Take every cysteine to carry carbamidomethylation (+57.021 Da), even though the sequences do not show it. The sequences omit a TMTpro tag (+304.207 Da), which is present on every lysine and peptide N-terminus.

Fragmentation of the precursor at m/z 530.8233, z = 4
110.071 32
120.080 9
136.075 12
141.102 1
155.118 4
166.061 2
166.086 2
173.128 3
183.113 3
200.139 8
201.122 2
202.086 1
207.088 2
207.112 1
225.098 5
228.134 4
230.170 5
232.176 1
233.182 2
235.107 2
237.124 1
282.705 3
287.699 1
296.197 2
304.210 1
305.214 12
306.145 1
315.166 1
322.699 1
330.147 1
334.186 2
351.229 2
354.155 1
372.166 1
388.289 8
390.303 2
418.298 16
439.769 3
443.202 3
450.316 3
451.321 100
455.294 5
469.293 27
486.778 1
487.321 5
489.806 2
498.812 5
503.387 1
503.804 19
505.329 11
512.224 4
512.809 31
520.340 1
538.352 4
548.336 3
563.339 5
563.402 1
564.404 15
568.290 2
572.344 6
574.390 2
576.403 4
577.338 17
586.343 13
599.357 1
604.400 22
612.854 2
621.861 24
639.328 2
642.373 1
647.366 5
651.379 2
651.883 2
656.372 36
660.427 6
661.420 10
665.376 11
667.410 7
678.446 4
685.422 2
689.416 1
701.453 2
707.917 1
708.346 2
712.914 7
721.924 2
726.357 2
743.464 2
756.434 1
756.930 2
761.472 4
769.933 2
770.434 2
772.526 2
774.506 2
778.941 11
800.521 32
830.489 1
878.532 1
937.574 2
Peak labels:
y1 +K	451.321
y2 +I	564.404
y2^2	282.705
y3 +N	678.446
b1 +I	418.298
b2 +S	505.329
b3 +V	604.400
b4 +P	701.453
b5 +V	800.521
b6 +H	937.574
b6^2	469.293
b7^2 +S	512.809
b8^2 +F	586.343
b9^2 +A	621.861
b10^2 +S	665.376
b11^2 +L	721.924
b12^2 +N	778.941
y3-NH3	661.420
y4-NH3	774.506
y9-H2O^2	651.883
b2-H2O	487.321
b7-H2O^2	503.804
b8-H2O^2	577.338
b9-H2O^2	612.854
b10-H2O^2	656.372
b11-H2O^2	712.914
b12-H2O^2	769.933
b12-NH3^2	770.434
a1	390.303
a3	576.403
a5	772.526
internal-SL-CO	173.128
internal-SL-H2O	183.113
internal-LN-CO	200.139
internal-SL	201.122
internal-HS-H2O	207.088
internal-SF-CO	207.112
internal-HS	225.098
internal-LN	228.134
internal-SF	235.107
internal-VPV	296.197
internal-SFA	306.145
internal-SLN	315.166
internal-PVH	334.186
internal-HSF-H2O	354.155
internal-HSF	372.166
internal-HSFA	443.202
internal-PVHSF	568.290
internal-PVHSFA	639.328
imm(H)	110.071
imm(F)	120.080
whole tag	305.214
Top hit: ISVPVHSFASLNIK
Probability correct: 0.99
Runners-up: none
PTMs: only the fixed ones
Formula: C86[13C]14H164N20[15N]4O25
Matched intensity: 80%
Protein's organism: Homo sapiens
Measured neutral mass: 2119.264 Da
Order not fixed by the main ion series: none

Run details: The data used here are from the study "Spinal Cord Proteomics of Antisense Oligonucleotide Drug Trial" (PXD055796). The sample comes from Homo sapiens. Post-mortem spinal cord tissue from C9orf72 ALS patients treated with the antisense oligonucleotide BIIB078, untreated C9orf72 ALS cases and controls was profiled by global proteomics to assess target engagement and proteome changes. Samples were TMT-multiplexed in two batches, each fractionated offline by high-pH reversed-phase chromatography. Experimental condition: run type: fraction series; material: spinal cord tissue; extract: high-pH reversed-phase peptide fraction; fraction: 43. The proteins had been digested by trypsin. For these measurements the instrument was Orbitrap Astral and fragmentation was done by HCD.